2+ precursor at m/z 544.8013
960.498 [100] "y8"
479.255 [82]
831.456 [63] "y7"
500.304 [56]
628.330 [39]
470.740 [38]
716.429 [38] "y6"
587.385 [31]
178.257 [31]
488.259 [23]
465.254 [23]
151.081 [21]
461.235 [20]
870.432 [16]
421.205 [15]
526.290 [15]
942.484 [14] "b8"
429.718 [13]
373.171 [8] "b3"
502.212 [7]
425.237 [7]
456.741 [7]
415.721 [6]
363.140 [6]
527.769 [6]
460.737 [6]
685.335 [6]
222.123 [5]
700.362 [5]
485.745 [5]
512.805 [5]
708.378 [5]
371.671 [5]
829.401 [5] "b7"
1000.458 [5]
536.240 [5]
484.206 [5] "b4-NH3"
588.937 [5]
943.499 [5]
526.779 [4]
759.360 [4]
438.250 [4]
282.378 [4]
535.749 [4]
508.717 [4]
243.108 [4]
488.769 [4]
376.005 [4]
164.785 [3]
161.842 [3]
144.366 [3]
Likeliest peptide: KEDQQTVLK (confidence 0.95)
Modifications: none
Calculated monoisotopic mass: 1087.5873 Da
Share of listed intensity explained: 29%
Backbone bonds with an ion: 5 of 8
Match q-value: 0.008
Measured neutral mass: 1087.588 Da
Residues the ladder does not order: Q4-V7

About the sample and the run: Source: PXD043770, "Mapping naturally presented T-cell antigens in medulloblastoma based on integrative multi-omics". The biological source of the sample is Homo sapiens. No protease was added before measurement. The measurements used Orbitrap Fusion Lumos as the mass spectrometer and CID for fragmentation.